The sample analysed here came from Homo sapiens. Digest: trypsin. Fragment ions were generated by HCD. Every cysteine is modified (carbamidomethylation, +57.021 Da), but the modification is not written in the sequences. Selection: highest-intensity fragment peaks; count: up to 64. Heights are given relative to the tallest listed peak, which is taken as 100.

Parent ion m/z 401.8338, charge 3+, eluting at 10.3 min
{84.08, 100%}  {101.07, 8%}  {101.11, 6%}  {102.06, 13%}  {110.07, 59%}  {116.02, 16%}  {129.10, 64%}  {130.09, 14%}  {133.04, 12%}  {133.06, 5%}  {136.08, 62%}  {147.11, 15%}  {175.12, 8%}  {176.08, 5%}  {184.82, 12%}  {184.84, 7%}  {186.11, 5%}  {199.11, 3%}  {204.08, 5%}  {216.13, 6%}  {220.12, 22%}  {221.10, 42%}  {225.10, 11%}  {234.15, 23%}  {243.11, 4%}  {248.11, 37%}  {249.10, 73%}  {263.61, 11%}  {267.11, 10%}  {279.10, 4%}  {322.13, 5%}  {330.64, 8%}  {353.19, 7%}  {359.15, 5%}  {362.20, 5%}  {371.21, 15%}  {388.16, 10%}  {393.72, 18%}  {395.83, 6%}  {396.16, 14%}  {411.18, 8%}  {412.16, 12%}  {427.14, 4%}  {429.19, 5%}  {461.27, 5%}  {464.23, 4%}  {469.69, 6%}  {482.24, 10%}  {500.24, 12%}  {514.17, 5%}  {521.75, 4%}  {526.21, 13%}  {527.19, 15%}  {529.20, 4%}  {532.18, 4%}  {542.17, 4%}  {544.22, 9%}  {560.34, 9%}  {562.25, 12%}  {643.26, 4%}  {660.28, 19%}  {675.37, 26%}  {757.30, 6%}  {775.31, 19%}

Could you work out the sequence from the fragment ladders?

The precursor sits at m/z 401.8338 with charge 3+, so the neutral mass is 1202.480 Da.

y series (read from the C-terminus; start 19.018, water plus a proton):
y1 147.11: +128.09 = K
y2 234.15: +87.04 = S
y3 371.21: +137.06 = H
y4 500.24: +129.03 = E
y5 660.28: +160.04 = C(+57.02)
y6 775.31: +115.03 = a mass that would fit D
MH+ exceeds the last y ion by 428.18, corresponding to a gap, left open

Here is the b series, read from the N-terminus and starting from a proton (1.007):
b? 429.19: +428.18 = a gap, left open
b? 544.22: +115.03 = a mass that would fit D

So far the sequence reads <428.18><115.03>CEHSK, with masses in place of the unread parts.

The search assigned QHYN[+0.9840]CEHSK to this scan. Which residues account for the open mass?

- QHY: calculated 428.181, observed 428.18
- N[+0.9840]: calculated 115.027, observed 115.03
The peptide's calculated mass is 1202.477 Da.

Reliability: 99%
Fragment matches: {"84.08": "Imm-K-NH3", "249.10": "b2-NH3", "129.10": "y1-H2O", "136.08": "Imm-Y", "110.07": "Imm-H", "248.11": "b2-H2O", "234.15": "y2", "775.31": "y6", "660.28": "y5", "371.21": "y3", "147.11": "y1", "527.19": "b4-NH3", "130.09": "y1-NH3", "396.16": "precursor-NH3+++", "526.21": "b4-H2O", "102.06": "Imm-E", "133.04": "Imm-C(cam)", "500.24": "y4", "412.16": "b3-NH3", "263.61": "b4-H2O++", "225.10": "internal HS", "482.24": "y4-H2O", "388.16": "y6++", "267.11": "internal EH", "544.22": "b4", "411.18": "b3-H2O", "330.64": "y5++", "101.07": "a1", "353.19": "y3-H2O", "101.11": "Imm-K", "395.83": "precursor-H2O+++", "757.30": "y6-H2O", "469.69": "y7++", "216.13": "y2-H2O", "186.11": "y3++", "359.15": "y8+++", "322.13": "y5-NH3++", "429.19": "b3", "514.17": "internal CEHS", "542.17": "internal N[+0.9840]CEH", "427.14": "internal CEH", "279.10": "internal YN[+0.9840]", "529.20": "b8++"}